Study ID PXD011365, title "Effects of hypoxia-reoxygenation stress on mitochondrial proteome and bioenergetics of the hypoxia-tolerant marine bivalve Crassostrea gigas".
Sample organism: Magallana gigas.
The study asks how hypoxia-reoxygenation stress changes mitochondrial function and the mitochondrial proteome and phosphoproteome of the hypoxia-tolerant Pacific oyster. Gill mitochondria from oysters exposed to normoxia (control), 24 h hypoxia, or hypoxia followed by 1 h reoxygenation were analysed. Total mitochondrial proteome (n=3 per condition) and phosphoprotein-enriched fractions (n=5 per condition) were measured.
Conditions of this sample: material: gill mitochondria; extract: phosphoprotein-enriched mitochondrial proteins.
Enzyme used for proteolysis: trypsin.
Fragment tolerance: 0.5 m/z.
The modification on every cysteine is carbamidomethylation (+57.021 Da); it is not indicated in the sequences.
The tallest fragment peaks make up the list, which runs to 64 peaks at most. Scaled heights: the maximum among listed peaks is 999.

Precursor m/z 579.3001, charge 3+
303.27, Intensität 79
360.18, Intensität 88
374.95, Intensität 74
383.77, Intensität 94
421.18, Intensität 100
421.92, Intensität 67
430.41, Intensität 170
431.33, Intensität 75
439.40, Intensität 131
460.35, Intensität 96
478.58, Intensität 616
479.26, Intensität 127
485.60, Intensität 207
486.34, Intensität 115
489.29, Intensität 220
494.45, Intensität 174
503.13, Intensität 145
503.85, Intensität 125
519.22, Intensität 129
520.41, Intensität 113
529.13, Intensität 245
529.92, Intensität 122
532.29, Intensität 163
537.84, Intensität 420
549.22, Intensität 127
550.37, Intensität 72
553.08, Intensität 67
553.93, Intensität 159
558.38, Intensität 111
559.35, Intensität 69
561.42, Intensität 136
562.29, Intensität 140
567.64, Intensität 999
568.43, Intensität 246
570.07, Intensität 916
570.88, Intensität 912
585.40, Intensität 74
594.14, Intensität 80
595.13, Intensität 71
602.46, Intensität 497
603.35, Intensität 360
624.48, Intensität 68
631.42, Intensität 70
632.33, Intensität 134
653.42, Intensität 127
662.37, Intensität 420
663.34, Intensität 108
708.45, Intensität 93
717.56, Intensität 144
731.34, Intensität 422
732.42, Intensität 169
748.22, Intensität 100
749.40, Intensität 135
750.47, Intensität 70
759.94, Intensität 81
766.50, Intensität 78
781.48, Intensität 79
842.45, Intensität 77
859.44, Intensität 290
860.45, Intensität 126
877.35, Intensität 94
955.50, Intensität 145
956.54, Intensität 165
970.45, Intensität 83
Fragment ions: y4 360.18 | y8++ or b8-H2O++ 430.41 | b8++ 439.40 | y5 489.29 | y9++ or b9-H2O++ 494.45 | b9++ 503.13 | b5-NH3 532.29 | y10++ 537.84 | b5 549.22 | b10++ 567.64 | y6 602.46 | b11++ 624.48 | b6 662.37 | b6 M+1 663.34 | y7 731.34 | y7 M+1 732.42 | b7 749.40 | b7 M+1 750.47 | b14++ 759.94 | y8-NH3 842.45 | y8 859.44 | y8 M+1 860.45 | b8 877.35
Peptide: YGKEAISQQEIEAAAK (almost certain)
Modified residues: none | Elemental formula: C75H122N20O27 | Calculated monoisotopic mass: 1734.8788 Da | Stretches of unproven order: Y1-A5, A15-K16